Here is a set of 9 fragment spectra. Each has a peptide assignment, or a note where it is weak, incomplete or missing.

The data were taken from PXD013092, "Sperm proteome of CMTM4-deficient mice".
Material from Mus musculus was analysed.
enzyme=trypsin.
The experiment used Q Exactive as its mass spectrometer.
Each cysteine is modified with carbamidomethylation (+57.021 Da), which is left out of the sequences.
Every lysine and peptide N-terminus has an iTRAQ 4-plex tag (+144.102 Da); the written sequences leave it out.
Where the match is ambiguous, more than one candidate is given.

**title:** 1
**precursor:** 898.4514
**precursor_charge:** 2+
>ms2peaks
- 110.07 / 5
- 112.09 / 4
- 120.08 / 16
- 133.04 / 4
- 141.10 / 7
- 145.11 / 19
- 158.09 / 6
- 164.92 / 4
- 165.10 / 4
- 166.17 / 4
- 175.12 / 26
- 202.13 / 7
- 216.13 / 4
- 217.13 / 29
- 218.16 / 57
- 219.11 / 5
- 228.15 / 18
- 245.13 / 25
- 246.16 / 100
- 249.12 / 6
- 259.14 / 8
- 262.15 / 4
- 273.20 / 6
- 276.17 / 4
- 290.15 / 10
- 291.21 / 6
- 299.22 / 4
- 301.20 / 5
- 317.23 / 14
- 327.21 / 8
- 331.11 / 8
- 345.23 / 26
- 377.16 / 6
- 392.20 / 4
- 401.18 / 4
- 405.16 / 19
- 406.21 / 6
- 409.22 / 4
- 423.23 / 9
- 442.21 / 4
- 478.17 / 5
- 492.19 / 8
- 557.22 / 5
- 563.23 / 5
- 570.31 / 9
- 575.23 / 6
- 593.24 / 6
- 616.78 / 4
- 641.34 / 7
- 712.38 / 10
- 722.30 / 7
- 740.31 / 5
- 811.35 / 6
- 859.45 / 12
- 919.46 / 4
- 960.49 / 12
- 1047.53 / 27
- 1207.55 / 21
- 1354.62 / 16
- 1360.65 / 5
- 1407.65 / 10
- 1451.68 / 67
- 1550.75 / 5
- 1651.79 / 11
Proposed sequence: TVPFCSTFAAFFTR (prob. 0.99)
PTMs: only the fixed ones
Formula: C82[13C]3H122N19[15N]O21S
Precursor error: -0.1 ppm
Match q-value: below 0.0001
Protein's organism: Mus musculus
Stretches of unproven order: none
Identified fragments: 246.16 -> b1; 1451.68 -> y12; 218.16 -> a1; 217.13 -> internal PF-CO; 1047.53 -> y9; 175.12 -> y1; 345.23 -> b2; 245.13 -> internal PF; 1207.55 -> y10; 405.16 -> internal PFC; 145.11 -> intact tag; 1354.62 -> y11; 120.08 -> Imm-F; 317.23 -> a2; 960.49 -> y8; 859.45 -> y7; 712.38 -> y6; 290.15 -> internal FAA; 423.23 -> y3; 570.31 -> y4; 327.21 -> b2-H2O; 492.19 -> internal PFCS; 259.14 -> y2-NH3; 641.34 -> y5; 406.21 -> y3-NH3; 158.09 -> y1-NH3; 249.12 -> internal TF; 593.24 -> internal PFCST; 740.31 -> internal PFCSTF; 1550.75 -> y13; 219.11 -> internal FA; 133.04 -> Imm-C(cam); 919.46 -> b7-H2O; 276.17 -> y2; 112.09 -> Imm-R-NH3

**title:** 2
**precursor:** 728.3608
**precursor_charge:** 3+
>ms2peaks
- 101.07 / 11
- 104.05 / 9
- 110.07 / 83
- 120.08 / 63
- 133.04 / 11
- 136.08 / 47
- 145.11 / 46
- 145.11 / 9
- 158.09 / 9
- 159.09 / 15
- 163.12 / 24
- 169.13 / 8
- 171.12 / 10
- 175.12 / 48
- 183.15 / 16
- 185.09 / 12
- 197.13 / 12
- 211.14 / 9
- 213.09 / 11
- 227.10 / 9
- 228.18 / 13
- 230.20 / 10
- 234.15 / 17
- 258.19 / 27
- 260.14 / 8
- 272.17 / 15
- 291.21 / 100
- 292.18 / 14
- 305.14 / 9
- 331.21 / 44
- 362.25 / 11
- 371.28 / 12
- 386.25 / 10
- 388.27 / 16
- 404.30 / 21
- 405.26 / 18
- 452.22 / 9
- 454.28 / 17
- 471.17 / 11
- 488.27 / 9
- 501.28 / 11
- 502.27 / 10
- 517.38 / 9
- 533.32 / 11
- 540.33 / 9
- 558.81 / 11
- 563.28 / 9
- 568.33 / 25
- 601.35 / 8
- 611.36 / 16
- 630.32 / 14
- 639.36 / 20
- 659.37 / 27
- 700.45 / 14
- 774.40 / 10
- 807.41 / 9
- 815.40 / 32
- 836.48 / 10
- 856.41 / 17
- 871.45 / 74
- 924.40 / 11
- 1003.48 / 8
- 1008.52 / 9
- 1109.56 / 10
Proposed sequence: FLYACGFATHPDEELLR (prob. 0.99)
PTMs: only the fixed ones
Formula: C97[13C]3H147N24[15N]O28S
Precursor error: -1.5 ppm
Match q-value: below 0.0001
Protein's organism: Mus musculus
Stretches of unproven order: C5-G6, E13-L16
Identified fragments: 110.07 -> Imm-H; 871.45 -> y7; 120.08 -> Imm-F; 175.12 -> y1; 136.08 -> Imm-Y; 145.11 -> intact tag; 659.37 -> y5; 568.33 -> b3; 639.36 -> b4; 405.26 -> b2; 856.41 -> b6; 611.36 -> a4; 292.18 -> b1; 471.17 -> internal PDEE; 133.04 -> Imm-C(cam); 774.40 -> y6; 1109.56 -> y9; 540.33 -> a3; 1008.52 -> y8; 158.09 -> y1-NH3; 1003.48 -> b7

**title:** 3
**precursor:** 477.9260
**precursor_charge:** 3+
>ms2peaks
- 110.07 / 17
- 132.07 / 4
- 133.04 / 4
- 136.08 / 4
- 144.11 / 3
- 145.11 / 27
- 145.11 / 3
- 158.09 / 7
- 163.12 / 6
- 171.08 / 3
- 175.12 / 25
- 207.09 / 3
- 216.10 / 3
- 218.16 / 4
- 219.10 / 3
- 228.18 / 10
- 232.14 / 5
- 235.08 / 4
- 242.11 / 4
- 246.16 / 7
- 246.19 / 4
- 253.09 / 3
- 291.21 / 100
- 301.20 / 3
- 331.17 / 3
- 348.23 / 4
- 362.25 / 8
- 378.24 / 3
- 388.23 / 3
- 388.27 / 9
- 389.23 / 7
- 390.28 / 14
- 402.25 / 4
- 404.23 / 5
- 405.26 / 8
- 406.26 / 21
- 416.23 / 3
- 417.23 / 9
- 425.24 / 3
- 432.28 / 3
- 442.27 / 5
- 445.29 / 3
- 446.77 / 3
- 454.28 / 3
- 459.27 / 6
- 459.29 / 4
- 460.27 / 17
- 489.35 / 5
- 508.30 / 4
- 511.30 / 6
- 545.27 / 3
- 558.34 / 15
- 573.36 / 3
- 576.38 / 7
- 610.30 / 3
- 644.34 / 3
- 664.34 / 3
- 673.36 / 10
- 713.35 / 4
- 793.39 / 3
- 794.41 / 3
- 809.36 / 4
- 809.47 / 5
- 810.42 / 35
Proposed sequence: TSAVSETSPRPR (prob. 0.55) / EAMGILDVNIGR (prob. 0.05) / other (prob. 0.40)
Another sequence also explains some of the peaks.
Identified fragments (best match): 145.11 -> intact tag; 175.12 -> y1; 158.09 -> y1-NH3; 246.16 -> b1; 404.23 -> b3; 508.30 -> y4-NH3; 218.16 -> a1

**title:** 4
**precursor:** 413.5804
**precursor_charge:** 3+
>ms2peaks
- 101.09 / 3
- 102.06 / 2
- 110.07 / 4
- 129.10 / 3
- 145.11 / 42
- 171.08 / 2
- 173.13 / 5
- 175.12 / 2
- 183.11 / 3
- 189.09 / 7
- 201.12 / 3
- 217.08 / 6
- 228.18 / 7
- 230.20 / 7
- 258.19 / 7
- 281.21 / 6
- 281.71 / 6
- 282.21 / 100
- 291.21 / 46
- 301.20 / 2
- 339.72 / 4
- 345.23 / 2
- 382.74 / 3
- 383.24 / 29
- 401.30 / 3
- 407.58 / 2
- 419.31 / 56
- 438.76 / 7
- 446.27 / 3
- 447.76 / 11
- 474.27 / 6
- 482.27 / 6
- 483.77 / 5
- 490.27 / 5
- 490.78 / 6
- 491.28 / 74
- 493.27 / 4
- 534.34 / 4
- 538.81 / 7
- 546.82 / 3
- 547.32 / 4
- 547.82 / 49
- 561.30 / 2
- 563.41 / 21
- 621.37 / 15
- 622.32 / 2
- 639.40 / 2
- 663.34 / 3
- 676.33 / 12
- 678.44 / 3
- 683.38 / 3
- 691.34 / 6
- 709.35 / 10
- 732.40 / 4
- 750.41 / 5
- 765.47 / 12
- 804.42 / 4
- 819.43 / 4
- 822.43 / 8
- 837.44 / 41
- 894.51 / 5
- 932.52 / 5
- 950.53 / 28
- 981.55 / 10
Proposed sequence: ISESDKK (prob. 0.99)
PTMs: only the fixed ones
Formula: C45[13C]9H95N12[15N]3O17
Precursor error: -4.0 ppm
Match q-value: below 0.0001
Stretches of unproven order: none
Identified fragments: 282.21 -> y2^2; 491.28 -> y6^2; 291.21 -> y1; 145.11 -> intact tag; 383.24 -> y4^2; 563.41 -> y2; 676.33 -> b5; 765.47 -> y4; 447.76 -> y5^2; 981.55 -> y6; 258.19 -> b1; 230.20 -> a1; 438.76 -> y5-H2O^2; 189.09 -> internal SE-CO; 474.27 -> b3; 482.27 -> y6-H2O^2; 217.08 -> internal SE; 894.51 -> y5; 339.72 -> y3^2; 678.44 -> y3; 446.27 -> a3; 561.30 -> b4; 102.06 -> Imm-E; 345.23 -> b2; 407.58 -> parent-H2O^3

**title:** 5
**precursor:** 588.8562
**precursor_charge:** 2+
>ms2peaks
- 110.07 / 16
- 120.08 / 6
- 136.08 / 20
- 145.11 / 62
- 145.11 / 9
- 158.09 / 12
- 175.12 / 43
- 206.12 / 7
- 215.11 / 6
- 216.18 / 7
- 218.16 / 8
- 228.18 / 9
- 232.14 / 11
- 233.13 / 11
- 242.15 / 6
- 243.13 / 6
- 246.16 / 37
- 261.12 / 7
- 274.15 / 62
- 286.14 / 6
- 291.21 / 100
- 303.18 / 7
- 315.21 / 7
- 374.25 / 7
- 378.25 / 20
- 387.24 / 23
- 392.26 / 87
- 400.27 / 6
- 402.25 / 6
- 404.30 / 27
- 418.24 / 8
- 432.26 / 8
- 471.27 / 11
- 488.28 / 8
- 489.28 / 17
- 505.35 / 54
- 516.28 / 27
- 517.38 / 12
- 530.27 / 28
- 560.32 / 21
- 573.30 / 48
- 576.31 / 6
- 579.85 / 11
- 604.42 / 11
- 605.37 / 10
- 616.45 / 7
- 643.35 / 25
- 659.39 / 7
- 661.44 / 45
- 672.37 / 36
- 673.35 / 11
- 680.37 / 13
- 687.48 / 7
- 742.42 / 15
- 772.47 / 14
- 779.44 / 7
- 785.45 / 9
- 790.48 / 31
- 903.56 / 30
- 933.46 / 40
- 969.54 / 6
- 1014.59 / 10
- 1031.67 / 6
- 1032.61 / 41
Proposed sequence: ELEGVITK (prob. 0.99)
PTMs: only the fixed ones
Formula: C47[13C]6H93N11[15N]2O16
Precursor error: -2.3 ppm
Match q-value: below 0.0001
Protein's organism: Mus musculus
Stretches of unproven order: none
Identified fragments: 291.21 -> y1; 392.26 -> y2; 274.15 -> b1; 145.11 -> intact tag; 505.35 -> y3; 573.30 -> b4; 661.44 -> y5; 246.16 -> a1; 672.37 -> b5; 790.48 -> y6; 903.56 -> y7; 516.28 -> b3; 387.24 -> b2; 772.47 -> y6-H2O; 579.85 -> parent-H2O^2; 604.42 -> y4; 785.45 -> b6; 488.28 -> a3; 374.25 -> y2-H2O; 286.14 -> internal EGV; 243.13 -> internal LE

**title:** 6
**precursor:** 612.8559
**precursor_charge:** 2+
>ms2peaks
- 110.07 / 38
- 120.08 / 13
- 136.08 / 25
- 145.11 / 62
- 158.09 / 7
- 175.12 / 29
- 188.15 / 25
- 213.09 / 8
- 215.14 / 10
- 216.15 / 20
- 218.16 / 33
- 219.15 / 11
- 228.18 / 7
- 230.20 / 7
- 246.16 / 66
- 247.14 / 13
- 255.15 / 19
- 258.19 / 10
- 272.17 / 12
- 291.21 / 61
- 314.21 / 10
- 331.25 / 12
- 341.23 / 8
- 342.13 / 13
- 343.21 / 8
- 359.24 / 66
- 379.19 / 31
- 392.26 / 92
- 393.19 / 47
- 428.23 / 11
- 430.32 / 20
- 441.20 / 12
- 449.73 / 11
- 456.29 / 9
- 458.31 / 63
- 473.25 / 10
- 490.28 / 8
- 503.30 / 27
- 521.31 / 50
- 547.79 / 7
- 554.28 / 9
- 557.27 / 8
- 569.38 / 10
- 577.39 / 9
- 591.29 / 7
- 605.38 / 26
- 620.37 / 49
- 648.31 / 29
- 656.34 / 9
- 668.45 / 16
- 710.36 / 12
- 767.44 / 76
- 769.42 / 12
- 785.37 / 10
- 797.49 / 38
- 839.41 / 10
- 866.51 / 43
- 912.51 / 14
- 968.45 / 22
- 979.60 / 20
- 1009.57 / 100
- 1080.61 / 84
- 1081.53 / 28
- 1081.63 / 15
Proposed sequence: APDEVLLAPR (prob. 0.99)
PTMs: only the fixed ones
Formula: C52[13C]3H93N14[15N]O16
Precursor error: -1.9 ppm
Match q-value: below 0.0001
Protein's organism: Mus musculus
Stretches of unproven order: none
Identified fragments: 1009.57 -> y9; 145.11 -> intact tag; 797.49 -> y7; 175.12 -> y1; 188.15 -> a1; 216.15 -> b1; 255.15 -> y2-NH3; 668.45 -> y6; 912.51 -> y8; 342.13 -> internal PDE; 441.20 -> internal PDEV; 272.17 -> y2; 769.42 -> b6; 428.23 -> b3; 569.38 -> y5; 656.34 -> b5; 554.28 -> internal PDEVL; 456.29 -> y4; 557.27 -> b4; 343.21 -> y3; 158.09 -> y1-NH3

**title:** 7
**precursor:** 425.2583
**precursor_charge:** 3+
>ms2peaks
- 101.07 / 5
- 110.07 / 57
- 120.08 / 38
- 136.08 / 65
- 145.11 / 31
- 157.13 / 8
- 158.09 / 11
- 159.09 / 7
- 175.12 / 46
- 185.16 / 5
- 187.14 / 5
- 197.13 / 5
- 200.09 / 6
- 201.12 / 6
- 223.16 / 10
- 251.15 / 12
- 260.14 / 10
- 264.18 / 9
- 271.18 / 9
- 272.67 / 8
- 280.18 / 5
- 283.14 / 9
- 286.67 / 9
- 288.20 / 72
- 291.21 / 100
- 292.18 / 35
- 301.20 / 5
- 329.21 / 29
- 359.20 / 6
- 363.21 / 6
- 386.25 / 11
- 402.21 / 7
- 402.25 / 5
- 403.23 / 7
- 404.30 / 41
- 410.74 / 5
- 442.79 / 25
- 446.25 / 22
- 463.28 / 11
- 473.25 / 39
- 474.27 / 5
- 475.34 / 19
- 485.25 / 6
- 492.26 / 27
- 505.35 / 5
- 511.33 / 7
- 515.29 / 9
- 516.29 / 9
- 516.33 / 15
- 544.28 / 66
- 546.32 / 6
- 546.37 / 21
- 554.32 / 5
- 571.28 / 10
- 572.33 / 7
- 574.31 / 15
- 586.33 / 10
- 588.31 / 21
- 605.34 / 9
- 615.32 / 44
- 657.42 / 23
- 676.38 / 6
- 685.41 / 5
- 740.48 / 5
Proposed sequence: DVNAAIAAIK (prob. 0.90)
PTMs: only the fixed ones
Formula: C51[13C]6H100N14[15N]2O16
Precursor error: -9.0 ppm
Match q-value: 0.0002
Protein's organism: Mus musculus
Stretches of unproven order: none
Identified fragments: 291.21 -> y1; 544.28 -> b4; 615.32 -> b5; 404.30 -> y2; 473.25 -> b3; 145.11 -> intact tag; 546.37 -> y4; 475.34 -> y3; 260.14 -> b1; 516.29 -> a4; 359.20 -> b2

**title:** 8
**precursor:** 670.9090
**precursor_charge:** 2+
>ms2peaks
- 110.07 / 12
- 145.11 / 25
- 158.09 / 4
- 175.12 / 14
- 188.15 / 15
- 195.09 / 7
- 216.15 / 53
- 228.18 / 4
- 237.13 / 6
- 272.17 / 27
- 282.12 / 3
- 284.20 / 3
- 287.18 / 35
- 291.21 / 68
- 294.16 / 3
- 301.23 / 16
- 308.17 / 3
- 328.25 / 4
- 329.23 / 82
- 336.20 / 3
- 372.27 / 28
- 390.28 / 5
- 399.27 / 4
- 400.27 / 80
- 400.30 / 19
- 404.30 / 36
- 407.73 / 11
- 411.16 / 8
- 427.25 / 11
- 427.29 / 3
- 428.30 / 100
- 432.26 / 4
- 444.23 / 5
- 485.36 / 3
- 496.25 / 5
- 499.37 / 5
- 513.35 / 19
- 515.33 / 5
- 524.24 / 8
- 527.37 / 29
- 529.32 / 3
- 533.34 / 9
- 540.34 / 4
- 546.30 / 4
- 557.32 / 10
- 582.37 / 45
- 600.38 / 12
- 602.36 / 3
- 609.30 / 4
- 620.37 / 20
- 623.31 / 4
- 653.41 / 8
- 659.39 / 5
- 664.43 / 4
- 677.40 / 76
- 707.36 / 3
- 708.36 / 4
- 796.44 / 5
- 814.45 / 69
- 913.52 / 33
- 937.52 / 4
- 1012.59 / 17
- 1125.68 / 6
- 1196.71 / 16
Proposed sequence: AIVVHGSELK (prob. 0.99)
PTMs: only the fixed ones
Formula: C55[13C]6H105N15[15N]2O16
Precursor error: -2.4 ppm
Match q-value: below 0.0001
Protein's organism: Mus musculus
Stretches of unproven order: none
Identified fragments: 428.30 -> b3; 329.23 -> b2; 677.40 -> y5; 814.45 -> y6; 291.21 -> y1; 216.15 -> b1; 404.30 -> y2; 913.52 -> y7; 527.37 -> b4; 145.11 -> intact tag; 620.37 -> y4; 400.30 -> a3; 1012.59 -> y8; 301.23 -> a2; 188.15 -> a1; 110.07 -> Imm-H; 407.73 -> y6^2; 533.34 -> y3; 411.16 -> internal HGSE; 195.09 -> internal HG; 1125.68 -> y9; 237.13 -> internal VH; 796.44 -> y6-H2O; 499.37 -> a4; 515.33 -> y3-H2O; 659.39 -> y5-H2O; 664.43 -> b5; 937.52 -> b8; 336.20 -> internal VVH; 602.36 -> y4-H2O; 294.16 -> internal VHG; 282.12 -> internal HGS

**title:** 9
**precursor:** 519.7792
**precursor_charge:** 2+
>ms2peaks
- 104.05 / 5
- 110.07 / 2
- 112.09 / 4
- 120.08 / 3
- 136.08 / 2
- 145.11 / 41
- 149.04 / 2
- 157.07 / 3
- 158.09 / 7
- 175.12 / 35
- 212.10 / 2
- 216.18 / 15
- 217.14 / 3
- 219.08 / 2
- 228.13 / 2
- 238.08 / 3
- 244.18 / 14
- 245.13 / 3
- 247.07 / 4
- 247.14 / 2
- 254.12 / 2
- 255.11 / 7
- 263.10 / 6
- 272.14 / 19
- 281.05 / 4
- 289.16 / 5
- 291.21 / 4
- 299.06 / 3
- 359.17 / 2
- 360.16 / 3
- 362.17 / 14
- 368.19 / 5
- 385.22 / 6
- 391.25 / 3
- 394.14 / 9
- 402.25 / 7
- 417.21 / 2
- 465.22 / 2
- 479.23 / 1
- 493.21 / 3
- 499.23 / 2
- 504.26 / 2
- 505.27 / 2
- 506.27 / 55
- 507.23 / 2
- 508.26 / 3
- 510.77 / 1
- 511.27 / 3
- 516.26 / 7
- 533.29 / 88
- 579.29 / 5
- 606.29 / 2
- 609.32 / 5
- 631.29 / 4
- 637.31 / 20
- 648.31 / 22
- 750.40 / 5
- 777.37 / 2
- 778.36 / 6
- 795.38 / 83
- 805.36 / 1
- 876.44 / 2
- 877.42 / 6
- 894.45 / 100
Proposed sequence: VFDMLNR (prob. 0.99)
PTMs: only the fixed ones
Formula: C43[13C]3H75N12[15N]O12S
Precursor error: -1.1 ppm
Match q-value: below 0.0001
Stretches of unproven order: none
Identified fragments: 533.29 -> y4; 795.38 -> y6; 506.27 -> b3; 145.11 -> intact tag; 175.12 -> y1; 648.31 -> y5; 637.31 -> b4; 272.14 -> y2-NH3; 216.18 -> a1; 244.18 -> b1; 394.14 -> internal FDM; 158.09 -> y1-NH3; 516.26 -> y4-NH3; 402.25 -> y3; 385.22 -> y3-NH3; 778.36 -> y6-NH3; 263.10 -> internal FD; 289.16 -> y2; 750.40 -> b5; 609.32 -> a4; 104.05 -> Imm-M; 631.29 -> y5-NH3; 247.07 -> internal DM; 112.09 -> Imm-R-NH3; 120.08 -> Imm-F; 217.14 -> internal ML-CO; 511.27 -> parent-NH3^2; 360.16 -> internal DML; 391.25 -> b2; 245.13 -> internal ML; 507.23 -> internal FDML; 228.13 -> internal LN; 219.08 -> internal DM-CO; 359.17 -> internal MLN; 777.37 -> y6-H2O; 510.77 -> parent-H2O^2